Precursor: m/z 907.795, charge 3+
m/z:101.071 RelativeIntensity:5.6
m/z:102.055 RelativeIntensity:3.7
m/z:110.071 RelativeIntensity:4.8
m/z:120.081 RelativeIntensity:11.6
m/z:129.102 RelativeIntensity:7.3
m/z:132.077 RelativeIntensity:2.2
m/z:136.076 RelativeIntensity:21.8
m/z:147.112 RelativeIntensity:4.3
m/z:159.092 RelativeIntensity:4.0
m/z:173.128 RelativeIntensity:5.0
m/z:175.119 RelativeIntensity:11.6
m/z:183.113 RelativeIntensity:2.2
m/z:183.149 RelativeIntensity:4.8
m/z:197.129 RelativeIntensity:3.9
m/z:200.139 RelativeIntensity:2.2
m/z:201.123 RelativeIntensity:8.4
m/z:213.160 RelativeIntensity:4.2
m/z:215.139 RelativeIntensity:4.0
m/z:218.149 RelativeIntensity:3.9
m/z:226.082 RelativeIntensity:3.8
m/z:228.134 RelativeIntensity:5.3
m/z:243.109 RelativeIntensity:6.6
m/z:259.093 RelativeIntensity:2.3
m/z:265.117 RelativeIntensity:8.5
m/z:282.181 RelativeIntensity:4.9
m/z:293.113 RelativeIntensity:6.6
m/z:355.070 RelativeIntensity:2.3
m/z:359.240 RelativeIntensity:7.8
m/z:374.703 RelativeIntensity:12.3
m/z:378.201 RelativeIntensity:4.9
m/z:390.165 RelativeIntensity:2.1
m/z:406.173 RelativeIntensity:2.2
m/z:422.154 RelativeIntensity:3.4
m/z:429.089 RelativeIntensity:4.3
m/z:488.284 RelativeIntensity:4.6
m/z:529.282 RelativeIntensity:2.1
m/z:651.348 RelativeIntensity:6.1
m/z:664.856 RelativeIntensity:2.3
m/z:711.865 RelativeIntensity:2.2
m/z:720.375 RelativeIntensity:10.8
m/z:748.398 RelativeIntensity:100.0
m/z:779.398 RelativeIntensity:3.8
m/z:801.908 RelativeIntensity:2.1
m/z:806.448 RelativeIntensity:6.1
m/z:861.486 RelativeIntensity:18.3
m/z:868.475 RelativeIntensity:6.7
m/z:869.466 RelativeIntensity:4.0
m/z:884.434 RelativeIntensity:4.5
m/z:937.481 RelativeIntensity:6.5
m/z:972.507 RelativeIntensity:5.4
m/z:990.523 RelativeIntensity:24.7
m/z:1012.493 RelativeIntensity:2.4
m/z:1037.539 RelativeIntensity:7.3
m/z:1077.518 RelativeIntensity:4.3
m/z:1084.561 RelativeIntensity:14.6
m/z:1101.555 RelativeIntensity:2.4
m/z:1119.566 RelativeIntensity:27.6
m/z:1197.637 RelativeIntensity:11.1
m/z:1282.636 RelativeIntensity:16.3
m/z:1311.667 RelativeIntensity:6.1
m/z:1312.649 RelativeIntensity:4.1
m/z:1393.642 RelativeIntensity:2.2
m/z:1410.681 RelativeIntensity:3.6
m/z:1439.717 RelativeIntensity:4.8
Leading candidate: ISVQQLHMFLNQYEELPYEALR (confidence 99%)
PTMs: none
Molecular formula: C124H189N31O36S
Source protein: Dynein axonemal heavy chain 7 (DNAH7, Q8WXX0)
Protein positions: 3613-3634
Neutral mass: 2720.363 Da
Explained peaks:
- y6, 748.40
- y9, 1119.57
- y8, 990.52
- imm Y, 136.08
- y7, 861.49
- y10, 1282.64
- b9, 1084.56
- y6^2+, 374.70
- imm F, 120.08
- y1, 175.12
- b10, 1197.64
- b12^2+, 720.38
- int(YE-CO), 265.12
- b2, 201.12
- y3, 359.24
- int(NQ), 243.11
- int(YE), 293.11
- b8, 937.48
- y5, 651.35
- b7, 806.45
- imm Q, 101.07
- y8-H2O, 972.51
- int(VQ), 228.13
- a2, 173.13
- b3-H2O, 282.18
- imm H, 110.07
- y4, 488.28
- y14-NH3^2+, 884.43
- imm E, 102.06
- y11, 1410.68
- int(YEE), 422.15
- y9-H2O, 1101.56
- int(EE), 259.09
- int(VQ-CO), 200.14
- b12-NH3^2+, 711.87
- b2-H2O, 183.11
- int(NQY), 406.17
- int(PYE), 390.17
- b13^2+, 801.91

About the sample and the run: The sample under study is from Homo sapiens. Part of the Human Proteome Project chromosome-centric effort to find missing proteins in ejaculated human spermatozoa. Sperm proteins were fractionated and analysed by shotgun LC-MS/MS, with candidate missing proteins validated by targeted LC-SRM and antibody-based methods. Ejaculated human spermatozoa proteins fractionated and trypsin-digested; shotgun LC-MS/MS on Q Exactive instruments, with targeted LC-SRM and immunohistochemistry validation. Recorded for this sample: material: ejaculated spermatozoa. Peptides were generated by digestion with trypsin. Tandem mass spectra were obtained by HCD.